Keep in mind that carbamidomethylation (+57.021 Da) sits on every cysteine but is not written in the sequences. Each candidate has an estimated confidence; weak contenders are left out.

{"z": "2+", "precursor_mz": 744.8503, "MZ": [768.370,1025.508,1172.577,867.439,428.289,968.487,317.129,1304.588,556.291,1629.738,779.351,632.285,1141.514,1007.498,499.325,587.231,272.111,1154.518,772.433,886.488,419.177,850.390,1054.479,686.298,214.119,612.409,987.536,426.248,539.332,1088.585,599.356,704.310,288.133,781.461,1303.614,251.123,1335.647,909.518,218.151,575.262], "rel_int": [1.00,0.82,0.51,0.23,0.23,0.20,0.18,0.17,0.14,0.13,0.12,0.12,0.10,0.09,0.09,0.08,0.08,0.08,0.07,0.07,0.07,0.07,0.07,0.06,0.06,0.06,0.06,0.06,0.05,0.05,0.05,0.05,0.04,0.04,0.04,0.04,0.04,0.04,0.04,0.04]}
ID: ANMFGTVPDYFAR
Est. probability: 99%
Monoisotopic mass: 1487.6867 Da
Precursor error: -0.5 ppm
Share of listed intensity explained: 59%
Bond coverage: 7 of 12
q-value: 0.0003
From protein: 5-keto-4-deoxy-D-glucarate aldolase (garL, A0A156X7D7)
Location: 129-141
Neutral mass: 1487.686 Da
What each peak is:
b3 317.129
y4 556.291
b7-NH3 704.310
y6 768.370
y7 867.439
y8 968.487
y9-H2O 1007.498
y9 1025.508
y10 1172.577
y11 1303.614

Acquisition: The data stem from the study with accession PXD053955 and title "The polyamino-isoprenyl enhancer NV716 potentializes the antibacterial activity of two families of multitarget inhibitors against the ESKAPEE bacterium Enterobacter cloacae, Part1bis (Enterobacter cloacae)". Sample species: Enterobacter cloacae. Sample details: strain: ATCC 23355; material: cell lysate; extract: streptavidin enrichment of click-labelled proteins. Digest: trypsin. Measured on Q Exactive Plus. These are deconvoluted peaks, so an ion of higher charge, the precursor included, can appear at its 1+ m/z.